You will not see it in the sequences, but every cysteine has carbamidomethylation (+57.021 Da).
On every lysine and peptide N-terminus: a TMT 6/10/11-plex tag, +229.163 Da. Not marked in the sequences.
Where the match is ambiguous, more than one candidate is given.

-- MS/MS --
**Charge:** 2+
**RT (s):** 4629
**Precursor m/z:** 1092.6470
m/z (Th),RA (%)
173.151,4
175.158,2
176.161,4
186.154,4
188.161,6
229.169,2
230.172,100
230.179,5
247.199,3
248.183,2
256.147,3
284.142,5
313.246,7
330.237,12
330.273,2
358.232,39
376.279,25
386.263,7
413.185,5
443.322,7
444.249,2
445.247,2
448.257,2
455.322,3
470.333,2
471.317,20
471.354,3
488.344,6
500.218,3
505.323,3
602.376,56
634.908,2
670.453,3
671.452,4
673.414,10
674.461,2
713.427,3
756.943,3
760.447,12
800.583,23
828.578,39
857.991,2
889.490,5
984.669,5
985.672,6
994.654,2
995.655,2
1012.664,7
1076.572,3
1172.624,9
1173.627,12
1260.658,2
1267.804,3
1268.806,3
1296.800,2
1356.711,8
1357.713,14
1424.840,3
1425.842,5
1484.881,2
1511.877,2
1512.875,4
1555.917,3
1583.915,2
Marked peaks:
  376.279 y1+
  505.323 y2+
  602.376 y3+
  673.414 y4+
  760.447 y5+
  889.490 y6+
  445.247 y6++
  1172.624 y8+
  1356.711 y10+
  358.232 b1+
  471.317 b2+
  828.578 b3+
  1012.664 b5+
  1424.840 b8+
  1511.877 b9+
  994.654 b5-H2O+
  330.237 a1+
  443.322 a2+
  800.583 a3+
  984.669 a5+
  256.147 int. PW-CO
  284.142 int. PW
  413.185 int. PWE
  455.322 int. KP
  471.354 int. LK
  500.218 int. SPWE
  230.172 tag ion
  985.672 a5+ isotope
  995.655 b5-H2O+ isotope
  1173.627 y8+ isotope
Suggested sequence: QLKPSPWESAPEK
How sure: 99%
Mods: only the fixed ones | Molecular formula: C92[13C]12H165N20[15N]3O27 | Bonds covered: 10 of 12 | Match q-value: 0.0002 | Organism: Desulfitobacterium hafniense

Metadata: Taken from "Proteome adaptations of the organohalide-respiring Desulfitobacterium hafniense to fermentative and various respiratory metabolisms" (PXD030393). Sample species: Desulfitobacterium hafniense DCB-2. Conditions of this sample: strain: DCB-2; material: cells; extract: OFF-Gel peptide fraction; fraction: 07. Protease for the digest: trypsin. Recorded with HCD fragmentation (instrument: Orbitrap Fusion Lumos).